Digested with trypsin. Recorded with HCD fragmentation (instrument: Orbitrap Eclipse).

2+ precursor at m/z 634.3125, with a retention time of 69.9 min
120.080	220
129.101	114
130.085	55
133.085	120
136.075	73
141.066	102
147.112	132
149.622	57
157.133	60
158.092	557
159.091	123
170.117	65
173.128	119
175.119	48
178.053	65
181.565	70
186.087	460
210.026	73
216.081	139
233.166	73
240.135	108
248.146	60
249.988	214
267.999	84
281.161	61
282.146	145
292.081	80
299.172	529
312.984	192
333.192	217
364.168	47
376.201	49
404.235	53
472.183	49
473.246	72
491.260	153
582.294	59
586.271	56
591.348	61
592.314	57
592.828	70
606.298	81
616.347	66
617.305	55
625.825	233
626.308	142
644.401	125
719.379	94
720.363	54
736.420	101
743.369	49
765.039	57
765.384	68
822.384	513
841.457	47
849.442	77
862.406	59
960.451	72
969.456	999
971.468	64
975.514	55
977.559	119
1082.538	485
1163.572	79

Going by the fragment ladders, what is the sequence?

The precursor ion at m/z 634.3125 carries charge 2+, so its neutral mass is 1266.610 Da.

y-ion ladder, read starting at the C-terminus, from H2O plus a proton (19.018):
y1 147.112: +128.094 = K
y2 333.192: +186.080 = W
y3 404.235: +71.043 = A
y4 491.260: +87.025 = S
y5 606.298: +115.038 = D
y6 719.379: +113.081 = L/I
y7 822.384: +103.005 = C
y8 969.456: +147.072 = F
y9 1082.538: +113.082 = L/I
Intact peptide (MH+) less the final y ion: 185.08 = tentatively A + N, or G + Q, order unknown

b series, read from the N-terminus, starting from a proton (1.007):
b2 186.087: +185.080 = tentatively A + N, or G + Q, order unknown
b3 299.172: +113.085 = L/I

Sequence with mass gaps: {185.080}LFCLDSAWK. L = Leu or Ile.

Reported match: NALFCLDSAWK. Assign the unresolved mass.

- NA: calculated 185.080, observed 185.080
Its calculated mass is 1266.607 Da, and the precursor gives 1266.610.

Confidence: confident, 99%
Labelled peaks:
- 147.112: y1
- 333.192: y2
- 404.235: y3
- 491.260: y4
- 606.298: y5
- 719.379: y6
- 822.384: y7
- 969.456: y8
- 1082.538: y9
- 186.087: b2
- 299.172: b3
- 129.101: y1-H2O
- 130.085: y1-NH3
- 473.246: y4-H2O
- 281.161: b3-H2O
- 282.146: b3-NH3
- 158.092: a2
- 364.168: int(LFC)
- 120.080: F immonium
- 159.091: W immonium